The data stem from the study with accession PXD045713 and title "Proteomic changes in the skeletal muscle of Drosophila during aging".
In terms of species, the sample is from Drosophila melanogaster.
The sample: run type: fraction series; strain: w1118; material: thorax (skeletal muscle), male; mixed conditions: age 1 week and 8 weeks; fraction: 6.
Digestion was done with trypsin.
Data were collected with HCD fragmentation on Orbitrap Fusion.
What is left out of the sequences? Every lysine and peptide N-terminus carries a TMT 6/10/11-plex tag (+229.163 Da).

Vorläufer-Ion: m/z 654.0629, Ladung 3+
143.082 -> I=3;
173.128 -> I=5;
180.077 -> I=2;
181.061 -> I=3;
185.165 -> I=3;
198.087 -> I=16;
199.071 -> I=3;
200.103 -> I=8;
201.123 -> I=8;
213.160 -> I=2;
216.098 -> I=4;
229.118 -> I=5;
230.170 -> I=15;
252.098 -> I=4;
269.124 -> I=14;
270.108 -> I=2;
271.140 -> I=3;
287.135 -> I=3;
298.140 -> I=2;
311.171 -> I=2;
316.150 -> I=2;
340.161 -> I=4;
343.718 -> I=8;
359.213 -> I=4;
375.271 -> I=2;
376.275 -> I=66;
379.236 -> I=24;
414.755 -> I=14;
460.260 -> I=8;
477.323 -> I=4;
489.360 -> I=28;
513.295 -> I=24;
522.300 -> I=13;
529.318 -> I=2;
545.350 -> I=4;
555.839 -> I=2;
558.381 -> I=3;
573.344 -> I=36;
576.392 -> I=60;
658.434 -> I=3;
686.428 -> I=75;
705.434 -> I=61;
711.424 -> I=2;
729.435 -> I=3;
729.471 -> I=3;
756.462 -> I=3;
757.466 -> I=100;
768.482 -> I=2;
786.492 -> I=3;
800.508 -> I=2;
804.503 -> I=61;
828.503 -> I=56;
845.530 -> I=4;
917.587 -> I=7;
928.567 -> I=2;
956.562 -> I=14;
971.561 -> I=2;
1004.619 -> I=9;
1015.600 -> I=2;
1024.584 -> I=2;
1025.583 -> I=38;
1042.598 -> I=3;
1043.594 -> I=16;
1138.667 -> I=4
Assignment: ETLLAAQSIVESLK (very strong)
Elemental formula: C82[13C]8H156N18[15N]2O27; Error: +0.6 ppm; Bonds covered: 13 of 13; From protein: LD24471p (LD24471, O77477); Organism: Drosophila melanogaster; Neutral mass: 1959.167 Da; Order not shown by the fragments: none
Fragment ions: int AA (143.082) | int SI-28 (173.128) | int IV-28 (185.165) | int QS-18 (198.087) | int AQ (200.103) | int SI (201.123) | int IV (213.160) | int QS (216.098) | int VE (229.118) | cleaved tag (230.170) | int AQS-18 (269.124) | int AAQ (271.140) | int AQS (287.135) | int VES-18 (298.140) | int VES (316.150) | b1 (359.213) | y1 (376.275) | b2 (460.260) | y2 (489.360) | a3 (545.350) | y3-18 (558.381) | b3 (573.344) | y3 (576.392) | a4 (658.434) | b4 (686.428) | y4 (705.434) | a5 (729.471) | b5 (757.466) | y5-18 (786.492) | a6 (800.508) | y5 (804.503) | b6 (828.503) | y6 (917.587) | a7 (928.567) | b7 (956.562) | y7 (1004.619) | a8 (1015.600) | b8-18 (1025.583) | b8 (1043.594) | b9-18 (1138.667)